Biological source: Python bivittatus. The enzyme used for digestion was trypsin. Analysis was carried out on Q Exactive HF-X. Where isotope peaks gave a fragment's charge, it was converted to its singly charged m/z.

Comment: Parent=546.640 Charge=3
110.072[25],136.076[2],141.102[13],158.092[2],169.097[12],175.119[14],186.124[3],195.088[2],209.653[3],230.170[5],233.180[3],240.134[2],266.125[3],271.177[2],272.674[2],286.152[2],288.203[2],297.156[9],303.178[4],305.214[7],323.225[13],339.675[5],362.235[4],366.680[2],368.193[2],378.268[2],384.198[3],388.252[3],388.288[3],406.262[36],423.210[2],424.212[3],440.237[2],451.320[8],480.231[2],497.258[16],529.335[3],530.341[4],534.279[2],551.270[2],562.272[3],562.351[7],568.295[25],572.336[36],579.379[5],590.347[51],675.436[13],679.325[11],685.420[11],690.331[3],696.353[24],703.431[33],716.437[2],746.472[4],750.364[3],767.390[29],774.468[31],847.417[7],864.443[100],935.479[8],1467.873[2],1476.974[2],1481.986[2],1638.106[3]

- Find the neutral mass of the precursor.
  (m/z − 1.00728) × 3 = 1636.898 Da.

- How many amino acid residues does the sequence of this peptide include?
  Residues: 13.

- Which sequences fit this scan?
  [+304.2071]-TPSLAPAQAGHQR
Estimated confidence: firm, 99%

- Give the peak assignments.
  y1 = 175.119 | y2 = 303.178 | y3 = 440.237 | y4 = 497.258 | y5 = 568.295 | y6 = 696.353 | y7 = 767.390 | y7^2+ = 384.198 | y8 = 864.443 | y9 = 935.479 | b1 = 406.262 | b3 = 590.347 | b4 = 703.431 | b5 = 774.468 | y1-17 = 158.092 | y2-17 = 286.152 | y3-17 = 423.210 | y4-17 = 480.231 | y5-17 = 551.270 | y6-17 = 679.325 | y7-17 = 750.364 | y8-17 = 847.417 | y8-17^2+ = 424.212 | b3-18 = 572.336 | b4-18 = 685.420 | a1 = 378.268 | a3 = 562.351 | a4 = 675.436 | a5 = 746.472 | int. AP-28 = 141.102 | int. AP = 169.097 | int. GH = 195.088 | int. APA = 240.134 | int. HQ = 266.125 | int. PAQ = 297.156 | int. APAQ = 368.193 | int. PAQAGH = 562.272 | imm H = 110.072 | cleaved tag = 305.214